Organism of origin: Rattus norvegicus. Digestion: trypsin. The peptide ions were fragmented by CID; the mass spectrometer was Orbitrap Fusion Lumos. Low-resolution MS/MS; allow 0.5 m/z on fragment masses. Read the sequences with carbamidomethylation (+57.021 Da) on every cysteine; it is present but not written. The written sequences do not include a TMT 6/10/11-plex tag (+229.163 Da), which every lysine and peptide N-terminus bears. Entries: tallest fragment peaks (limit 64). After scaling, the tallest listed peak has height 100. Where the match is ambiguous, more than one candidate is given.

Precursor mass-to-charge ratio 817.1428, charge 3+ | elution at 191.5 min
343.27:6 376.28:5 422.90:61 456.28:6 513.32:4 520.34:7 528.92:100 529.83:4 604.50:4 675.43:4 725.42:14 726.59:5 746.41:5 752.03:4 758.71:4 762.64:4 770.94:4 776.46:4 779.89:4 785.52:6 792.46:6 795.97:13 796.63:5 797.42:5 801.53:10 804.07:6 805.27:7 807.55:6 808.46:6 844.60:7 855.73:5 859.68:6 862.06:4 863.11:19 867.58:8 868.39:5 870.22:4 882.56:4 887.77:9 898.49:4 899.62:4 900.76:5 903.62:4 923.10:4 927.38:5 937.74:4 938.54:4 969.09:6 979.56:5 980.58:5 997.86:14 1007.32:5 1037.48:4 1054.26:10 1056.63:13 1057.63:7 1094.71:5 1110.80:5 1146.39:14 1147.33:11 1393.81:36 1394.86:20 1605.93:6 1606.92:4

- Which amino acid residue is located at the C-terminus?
  Arginine (R)

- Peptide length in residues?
  Number of residues: 20.

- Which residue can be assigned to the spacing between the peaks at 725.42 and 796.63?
  The peaks are 71.21 apart, matching alanine (A) with residue mass 71.04.

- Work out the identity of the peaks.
  528.92: y8^2; 422.90: y6^2; 1393.81: b12; 1394.86: b12+i; 863.11: y15^2; 997.86: y18^2; 725.42: b5; 1056.63: y8; 1054.26: y19^2; 867.58: b7; 844.60: y6; 1057.63: y8+i; 343.27: b1; 1605.93: b14; 969.09: y17^2; 456.28: b2; 796.63: b6; 726.59: b5+i; 868.39: b7+i; 1094.71: b9; 1606.92: b14+i; 604.50: b10^2; 513.32: b3

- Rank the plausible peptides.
  LLGPDAAINLADPDGALAKR
Match confidence: firm
Other candidates: none